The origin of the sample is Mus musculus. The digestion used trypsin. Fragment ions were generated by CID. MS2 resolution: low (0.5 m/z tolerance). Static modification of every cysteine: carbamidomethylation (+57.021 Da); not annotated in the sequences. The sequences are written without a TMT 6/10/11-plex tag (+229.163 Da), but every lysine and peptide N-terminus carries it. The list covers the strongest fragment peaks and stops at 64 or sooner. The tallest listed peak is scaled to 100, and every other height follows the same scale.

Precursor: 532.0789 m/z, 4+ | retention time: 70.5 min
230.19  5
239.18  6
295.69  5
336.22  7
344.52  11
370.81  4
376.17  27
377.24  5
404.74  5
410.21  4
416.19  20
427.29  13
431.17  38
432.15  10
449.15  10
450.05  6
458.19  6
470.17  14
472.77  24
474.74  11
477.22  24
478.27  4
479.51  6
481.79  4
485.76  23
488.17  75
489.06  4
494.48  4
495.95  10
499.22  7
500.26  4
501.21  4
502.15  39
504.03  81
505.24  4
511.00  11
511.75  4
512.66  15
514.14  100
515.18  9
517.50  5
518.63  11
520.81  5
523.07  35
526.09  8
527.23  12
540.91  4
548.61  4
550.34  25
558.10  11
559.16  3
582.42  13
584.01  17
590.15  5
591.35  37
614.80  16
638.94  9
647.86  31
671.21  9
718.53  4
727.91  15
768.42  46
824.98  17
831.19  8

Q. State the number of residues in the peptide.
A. The peptide has 15 residues.

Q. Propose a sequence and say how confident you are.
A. LSGALCLQRPPLITK
Certainty: 0.99
Close rivals: n/a

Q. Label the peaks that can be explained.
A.
y1 376.17
y1 isotope 377.24
b7 2+ 472.77
y2 477.22
y2 isotope 478.27
y10 3+ 485.76
y7 2+ 527.23
y8 2+ 591.35
b9 2+ 614.80
y9 2+ 647.86
y10 2+ 727.91
b12 2+ 768.42
b13 2+ 824.98

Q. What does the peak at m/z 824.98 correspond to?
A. The annotation at m/z 824.98 is b13 2+, which stands for the first 13 residues (LSGALCLQRPPLI), charge 2+.

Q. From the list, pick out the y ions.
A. y1, y2, y7, y8, y9 and y10.

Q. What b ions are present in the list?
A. b7, b9, b12 and b13.

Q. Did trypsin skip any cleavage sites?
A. No site was missed.